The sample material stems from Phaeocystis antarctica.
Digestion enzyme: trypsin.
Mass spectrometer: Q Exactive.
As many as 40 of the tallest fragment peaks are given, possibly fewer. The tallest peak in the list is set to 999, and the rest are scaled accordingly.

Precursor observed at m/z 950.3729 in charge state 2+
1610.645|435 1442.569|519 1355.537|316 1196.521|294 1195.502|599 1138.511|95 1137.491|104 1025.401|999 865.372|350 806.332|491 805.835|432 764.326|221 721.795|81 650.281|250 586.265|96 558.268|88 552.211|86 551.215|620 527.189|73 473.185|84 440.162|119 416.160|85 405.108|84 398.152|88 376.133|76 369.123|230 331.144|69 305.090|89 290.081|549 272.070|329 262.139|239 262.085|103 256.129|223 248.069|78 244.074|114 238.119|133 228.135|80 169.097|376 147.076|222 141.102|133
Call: EC[Carbamidomethyl]PASC[Carbamidomethyl]GIC[Carbamidomethyl]TNVC[Carbamidomethyl]EDK
Estimated probability: 99%
Modified residues: carbamidomethylation on C2, carbamidomethylation on C6, carbamidomethylation on C9 and carbamidomethylation on C13 | Chemical formula: C72H118N22O30S4 | Precursor mass error: +2.4 ppm | Bonds covered: 10 of 15 | Source protein: ShKT domain-containing protein (PANT1444_LOCUS8994, A0A7S0ELL0) | Species: Phaeocystis antarctica | Order not shown by the fragments: E1-C2, P3-A4, G7-I8, C13-E14, D15-K16
Fragment annotation: y8 (1025.401), y4 (551.215), y10 (1195.502), b2 (290.081), y12 (1442.569), y14^2 iso1 (806.332), y14 (1610.645), y14^2 (805.835), PA internal (169.097), y7 (865.372), b2-18 (272.070), y11 (1355.537), y5 (650.281), y2 (262.139), b3-18 (369.123), PAS internal (256.129), y6 (764.326), PAS-18 internal (238.119), PA-28 internal (141.102), b4-18 (440.162), a2 (262.085), PASC[Carbamidomethyl]GI internal (586.265), SC[Carbamidomethyl]G internal (305.090), C[Carbamidomethyl]PAS internal (416.160), C[Carbamidomethyl]ED internal (405.108), y12^2 (721.795), SC[Carbamidomethyl] internal (248.069), b5-18 (527.189), C[Carbamidomethyl]GI internal (331.144)